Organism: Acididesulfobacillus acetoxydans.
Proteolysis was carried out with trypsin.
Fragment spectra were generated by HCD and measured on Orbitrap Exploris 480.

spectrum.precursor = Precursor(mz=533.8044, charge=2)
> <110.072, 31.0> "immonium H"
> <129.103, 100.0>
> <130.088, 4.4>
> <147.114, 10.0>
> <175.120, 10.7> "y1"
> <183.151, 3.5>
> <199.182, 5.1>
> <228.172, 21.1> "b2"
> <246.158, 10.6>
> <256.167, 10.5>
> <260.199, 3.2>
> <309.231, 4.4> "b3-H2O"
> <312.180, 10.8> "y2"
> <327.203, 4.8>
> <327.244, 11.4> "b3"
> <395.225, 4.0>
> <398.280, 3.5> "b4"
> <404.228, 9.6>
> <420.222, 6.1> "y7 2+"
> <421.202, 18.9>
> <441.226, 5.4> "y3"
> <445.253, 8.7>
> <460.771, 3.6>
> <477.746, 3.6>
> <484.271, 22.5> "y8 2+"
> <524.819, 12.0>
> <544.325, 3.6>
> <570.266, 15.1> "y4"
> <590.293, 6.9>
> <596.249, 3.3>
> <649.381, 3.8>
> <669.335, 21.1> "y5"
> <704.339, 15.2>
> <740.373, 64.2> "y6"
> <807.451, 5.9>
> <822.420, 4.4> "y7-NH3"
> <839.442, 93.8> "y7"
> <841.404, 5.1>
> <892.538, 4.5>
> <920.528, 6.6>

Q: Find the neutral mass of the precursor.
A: A neutral mass of 1065.594 Da follows from (m/z − 1.00728) × 2.

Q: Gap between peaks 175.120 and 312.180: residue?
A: Observed difference: 137.060. Matching residue: histidine (H). Residue mass: 137.059.

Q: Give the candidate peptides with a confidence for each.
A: VKVAVEEHR
Match probability: 99%